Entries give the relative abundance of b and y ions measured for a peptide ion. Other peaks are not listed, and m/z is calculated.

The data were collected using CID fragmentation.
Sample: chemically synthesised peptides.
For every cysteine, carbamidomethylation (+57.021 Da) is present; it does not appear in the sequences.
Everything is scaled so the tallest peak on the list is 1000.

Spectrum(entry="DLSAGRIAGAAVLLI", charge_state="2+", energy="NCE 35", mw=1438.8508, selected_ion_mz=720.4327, productMz=[229.118,245.186,316.150,357.201,358.270,387.187,421.230,444.209,456.749,457.338,492.267,498.832,527.343,528.376,541.801,562.861,598.343,600.310,606.377,654.885,656.434,662.919,713.394,727.471,784.431,840.555,841.453,912.490,983.527,996.656,1053.678,1082.595,1124.715,1195.679,1211.747,1308.763], intensity=[1,44,2,1,37,1,1,1,4,46,43,5,12,39,312,83,972,22,11,1000,71,5,17,3,93,7,22,119,151,8,9,212,12,154,2,5], ion=["b2","y2","b3","b7 2+","y3","b4","b9 2+","b5","b10 2+","y4","b11 2+","y10 2+","y11 2+","y5","b12 2+","y12 2+","b13 2+","b6","y13 2+","b14 2+","y7","y14 2+","b7","y8","b8","y9","b9","b10","b11","y10","y11","b12","y12","b13","y13","b14"])

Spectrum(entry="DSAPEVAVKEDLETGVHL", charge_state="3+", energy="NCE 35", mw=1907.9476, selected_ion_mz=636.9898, productMz=[203.066,213.129,269.161,274.103,328.174,368.229,371.156,425.251,442.230,449.237,500.199,513.759,526.298,570.798,571.272,599.267,620.333,627.814,655.341,655.851,670.304,692.336,705.385,742.859,768.425,769.373,769.907,771.370,818.433,853.952,883.452,889.434,897.468,1012.495,1026.510,1140.589,1141.537,1239.658,1254.621], intensity=[18,10,18,13,40,24,24,58,61,20,86,76,85,1000,1000,302,281,601,86,86,36,48,63,71,64,77,77,30,366,156,29,192,56,82,27,25,63,2,2], ion=["b2","y4 2+","y2","b3","y6 2+","y3","b4","y4","y8 2+","b9 2+","b5","b10 2+","y5","y10 2+","b11 2+","b6","y11 2+","b12 2+","y6","y12 2+","b7","b13 2+","y13 2+","b14 2+","y7","b8","y14 2+","b15 2+","y15 2+","y16 2+","y8","b17 2+","b9","y9","b10","y10","b11","y11","b12"])

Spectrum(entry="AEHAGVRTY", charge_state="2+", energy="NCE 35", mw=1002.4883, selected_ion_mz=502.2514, productMz=[182.081,201.087,205.095,283.129,283.140,333.682,338.146,361.191,402.212,409.183,411.714,439.230,466.204,466.733,538.298,565.273,595.320,666.357,721.374,803.416,822.422,932.458], intensity=[12,9,1,17,17,1,149,25,1000,110,48,68,43,43,37,42,366,323,19,49,9,1], ion=["y1","b2","b4 2+","y2","b6 2+","y6 2+","b3","b7 2+","y7 2+","b4","b8 2+","y3","b5","y8 2+","y4","b6","y5","y6","b7","y7","b8","y8"])

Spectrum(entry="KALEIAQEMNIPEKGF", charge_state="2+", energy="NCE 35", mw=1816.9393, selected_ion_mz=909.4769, productMz=[313.223,351.203,442.248,442.266,468.236,480.245,507.768,555.350,564.790,577.298,621.332,626.387,632.306,690.382,753.369,754.446,798.427,804.425,826.937,845.429,883.488], intensity=[14,161,31,31,17,31,1,87,7,1000,17,63,5,103,11,78,26,94,508,23,112], ion=["b3","y3","b8 2+","b4","y8 2+","y4","b9 2+","b5","b10 2+","y5","b11 2+","b6","y11 2+","y6","y13 2+","b7","b14 2+","y7","b15 2+","y15 2+","b8"])

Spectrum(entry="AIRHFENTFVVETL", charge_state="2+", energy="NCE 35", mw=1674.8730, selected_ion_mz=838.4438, productMz=[233.150,341.230,362.192,434.725,461.261,478.288,485.249,558.783,560.329,608.317,625.357,657.851,668.333,707.397,722.373,746.383,754.399,772.896,808.445,868.442,922.488,969.490,1051.531,1116.558,1198.599,1215.627,1314.695,1335.658,1443.738,1491.759,1544.786], intensity=[1,14,27,3,32,22,25,178,28,587,40,370,1,50,1000,13,64,776,16,43,11,59,12,172,15,412,264,21,40,1,1], ion=["y2","b3","y3","b7 2+","y4","b4","b8 2+","b9 2+","y5","b10 2+","b5","b11 2+","y11 2+","y6","b12 2+","y12 2+","b6","b13 2+","y7","b7","y8","b8","y9","b9","y10","b10","b11","y11","b12","y12","b13"])

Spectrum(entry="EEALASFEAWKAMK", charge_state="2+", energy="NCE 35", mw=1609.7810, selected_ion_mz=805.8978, productMz=[259.092,278.153,330.130,349.190,432.226,443.214,477.285,514.251,549.276,601.283,641.337,663.365,667.325,676.855,734.402,741.376,748.351,863.444,877.394,948.431,1010.513,1097.545,1134.510,1168.582,1262.605,1281.666,1333.642,1352.703,1464.683,1481.746], intensity=[75,136,338,410,12,141,354,161,177,153,512,335,82,298,584,402,141,451,90,124,485,1000,95,727,45,48,86,84,21,8], ion=["b2","y2","b3","y3","y7 2+","b4","y4","b5","y9 2+","b6","y11 2+","y5","b12 2+","y12 2+","y6","y13 2+","b7","y7","b8","b9","y8","y9","b10","y10","b11","y11","b12","y12","b13","y13"])

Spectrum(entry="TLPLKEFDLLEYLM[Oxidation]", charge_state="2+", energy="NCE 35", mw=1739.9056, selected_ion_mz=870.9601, productMz=[279.137,312.192,425.276,442.201,529.300,553.371,571.243,585.842,650.363,682.413,684.327,715.368,731.895,763.894,788.437,797.411,820.436,829.482,912.438,944.509,1057.593,1059.507,1170.677,1188.549,1299.719,1316.644,1429.728,1462.783,1526.781,1575.867], intensity=[282,7,26,485,8,103,266,23,195,22,191,50,556,538,651,93,12,42,10,51,208,27,543,13,1000,21,24,630,30,440], ion=["y2","b3","b4","y3","b9 2+","b5","y4","b10 2+","b11 2+","b6","y5","y11 2+","b12 2+","y12 2+","b13 2+","y6","y13 2+","b7","y7","b8","b9","y8","b10","y9","b11","y10","y11","b12","y12","b13"])

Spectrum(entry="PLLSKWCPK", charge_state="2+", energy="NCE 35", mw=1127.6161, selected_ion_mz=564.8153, productMz=[211.144,244.166,270.181,324.228,359.689,363.221,403.205,404.196,411.260,443.236,459.747,491.763,516.289,539.355,590.276,718.370,725.434,805.403,885.465,918.487,982.518,1031.571], intensity=[398,169,2,198,34,5,41,153,114,10,611,18,413,225,533,249,94,863,219,1000,13,76], ion=["b2","y2","b5 2+","b3","y5 2+","b6 2+","y6 2+","y3","b4","b7 2+","y7 2+","b8 2+","y8 2+","b5","y4","y5","b6","y6","b7","y7","b8","y8"])

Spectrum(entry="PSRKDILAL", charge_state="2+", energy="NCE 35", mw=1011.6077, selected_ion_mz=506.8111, productMz=[185.092,203.139,235.148,292.661,316.223,341.193,349.203,405.745,414.769,429.307,441.264,458.285,469.288,544.334,584.315,672.429,697.399,810.483,828.530,881.520,915.562], intensity=[21,52,1,3,13,16,88,445,6,11,1000,8,17,1,55,8,97,126,4,14,4], ion=["b2","y2","b4 2+","b5 2+","y3","b3","b6 2+","b7 2+","y7 2+","y4","b8 2+","y8 2+","b4","y5","b5","y6","b6","b7","y7","b8","y8"])

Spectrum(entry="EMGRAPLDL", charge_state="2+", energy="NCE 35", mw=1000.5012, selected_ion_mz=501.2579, productMz=[247.129,261.090,273.129,318.112,321.655,360.213,371.216,378.197,435.711,457.266,474.213,528.303,545.250,642.303,684.404,741.425,755.387,870.414,872.466], intensity=[1000,113,9,13,17,49,61,39,832,748,282,562,146,21,35,400,331,164,37], ion=["y2","b2","b5 2+","b3","b6 2+","y3","y7 2+","b7 2+","b8 2+","y4","b4","y5","b5","b6","y6","y7","b7","b8","y8"])

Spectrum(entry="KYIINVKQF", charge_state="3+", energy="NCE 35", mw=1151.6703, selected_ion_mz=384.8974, productMz=[146.586,166.086,203.128,259.670,261.158,292.166,294.145,316.692,318.179,366.226,374.721,405.250,422.240,430.274,431.263,494.303,512.795,518.334,521.308,632.377,635.351,731.445,859.540,861.519], intensity=[2,645,13,226,79,29,89,473,379,615,139,590,847,40,17,1000,37,438,427,421,269,10,138,17], ion=["b2 2+","y1","b3 2+","b4 2+","y4 2+","b2","y2","b5 2+","y5 2+","b6 2+","y6 2+","b3","y3","b7 2+","y7 2+","b8 2+","y8 2+","b4","y4","b5","y5","b6","b7","y7"])

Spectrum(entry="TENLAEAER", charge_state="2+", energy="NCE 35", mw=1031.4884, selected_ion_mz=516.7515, productMz=[175.119,231.098,252.624,288.143,304.162,344.685,345.140,375.199,401.706,458.225,466.228,504.241,529.262,575.278,658.304,688.362,729.341,802.405,858.384,931.448], intensity=[41,327,1,1,104,4,152,259,49,351,28,457,129,926,136,221,55,1000,54,6], ion=["y1","b2","y4 2+","y5 2+","y2","y6 2+","b3","y3","y7 2+","b4","y8 2+","y4","b5","y5","b6","y6","b7","y7","b8","y8"])

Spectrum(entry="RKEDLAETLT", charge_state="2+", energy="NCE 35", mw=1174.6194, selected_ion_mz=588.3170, productMz=[233.150,285.203,321.682,334.197,357.201,414.246,421.722,463.240,472.246,528.788,529.273,534.277,642.357,647.361,713.394,762.388,842.437,891.431,943.484,1019.526,1056.568], intensity=[18,12,5,12,14,57,70,191,167,1000,1000,8,52,20,76,1,176,3,78,1,13], ion=["y2","b2","b5 2+","y3","b6 2+","b3","b7 2+","y4","b8 2+","b9 2+","b4","y5","b5","y6","b6","y7","b7","y8","b8","y9","b9"])